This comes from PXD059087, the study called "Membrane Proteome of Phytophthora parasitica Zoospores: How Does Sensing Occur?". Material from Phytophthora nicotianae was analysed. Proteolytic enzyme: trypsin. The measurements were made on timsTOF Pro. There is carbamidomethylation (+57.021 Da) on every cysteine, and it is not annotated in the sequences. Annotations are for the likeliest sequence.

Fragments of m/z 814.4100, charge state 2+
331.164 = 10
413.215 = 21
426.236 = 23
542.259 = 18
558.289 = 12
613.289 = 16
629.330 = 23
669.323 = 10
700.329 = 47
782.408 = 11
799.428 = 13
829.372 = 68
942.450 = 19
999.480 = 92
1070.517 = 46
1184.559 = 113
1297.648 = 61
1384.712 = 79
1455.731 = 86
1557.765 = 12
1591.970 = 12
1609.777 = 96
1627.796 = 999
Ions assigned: 413.215 [y3], 542.259 [y4], 613.289 [y5], 700.329 [y6], 829.372 [y7], 942.450 [y8], 999.480 [y9], 1070.517 [y10], 1184.559 [y11], 1297.648 [y12], 1455.731 [y14], 331.164 [b4], 558.289 [b6], 629.330 [b7], 799.428 [b9], 426.236 [b5-H2O], 669.323 [b8-NH3], 782.408 [b9-NH3], 1627.796 [parent]
Putative peptide: ATASLNAGIESAEHEK
Estimated confidence: high, 90%
Mods: none | Mass error: +12.6 ppm | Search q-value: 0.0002 | Neutral mass: 1626.805 Da | Stretches of unproven order: A1-T2, A3-S4, H14-K16